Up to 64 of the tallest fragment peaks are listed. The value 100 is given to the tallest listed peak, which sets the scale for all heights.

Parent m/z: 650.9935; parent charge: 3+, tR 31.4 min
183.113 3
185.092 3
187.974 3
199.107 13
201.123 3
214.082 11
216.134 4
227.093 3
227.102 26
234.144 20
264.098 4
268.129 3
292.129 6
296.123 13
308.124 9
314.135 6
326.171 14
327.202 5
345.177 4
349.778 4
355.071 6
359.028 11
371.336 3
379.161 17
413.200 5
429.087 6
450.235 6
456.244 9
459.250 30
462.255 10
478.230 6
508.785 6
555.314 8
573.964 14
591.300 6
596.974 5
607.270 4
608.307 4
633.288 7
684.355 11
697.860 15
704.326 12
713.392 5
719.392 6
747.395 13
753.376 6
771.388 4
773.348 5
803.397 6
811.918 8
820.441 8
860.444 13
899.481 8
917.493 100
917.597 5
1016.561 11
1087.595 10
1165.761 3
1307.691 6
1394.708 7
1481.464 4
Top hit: GSSPEVSGYAVPTKEVESK (almost certain, 99%)
Formula: C84H135N21O32 | Calculated mass: 1949.9582 Da | Mass error: +0.2 ppm | Explained intensity: 80% | Backbone bonds with an ion: 13 of 18 | Residues whose order the peaks leave open: G1-S3, G8-Y9, V16-E17, S18-K19
Peaks accounted for:
183.113 3 ?
185.092 3 internal SP
187.974 3 ?
199.107 13 internal PT
201.123 3 ?
214.082 11 b3-H2O+
216.134 4 y2-H2O+
227.093 3 ?
227.102 26 internal PE
234.144 20 y2+
264.098 4 ?
268.129 3 ?
292.129 6 internal GYA
296.123 13 internal SPE-H2O
308.124 9 internal SGY
314.135 6 internal SPE
326.171 14 internal PEV
327.202 5 internal PTK
345.177 4 y3-H2O+
349.778 4 ?
355.071 6 ?
359.028 11 ?
371.336 3 ?
379.161 17 internal SGYA
413.200 5 internal SPEV
429.087 6 ?
450.235 6 ?
456.244 9 internal PTKE
459.250 30 y8++
462.255 10 y4+
478.230 6 ?
508.785 6 y9++
555.314 8 internal PTKEV
573.964 14 y16+++
591.300 6 y5+
596.974 5 ?
607.270 4 ?
608.307 4 ?
633.288 7 internal PEVSGY
684.355 11 internal PTKEVE
697.860 15 y13++
704.326 12 ?
713.392 5 ?
719.392 6 y6+
747.395 13 y14++
753.376 6 ?
771.388 4 ?
773.348 5 ?
803.397 6 y15-NH3++
811.918 8 y15++
820.441 8 y7+
860.444 13 y16++
899.481 8 y8-H2O+
917.493 100 y8+
917.597 5 ?
1016.561 11 y9+
1087.595 10 y10+
1165.761 3 ?
1307.691 6 y12+
1394.708 7 y13+
1481.464 4 ?

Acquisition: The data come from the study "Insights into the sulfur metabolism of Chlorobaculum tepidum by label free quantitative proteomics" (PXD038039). Material from Chlorobaculum tepidum TLS was analysed. Sample conditions: material: extracellular sulfur globules; time: 20 hours post incubation. Digested with trypsin. Fragment ions were generated by HCD.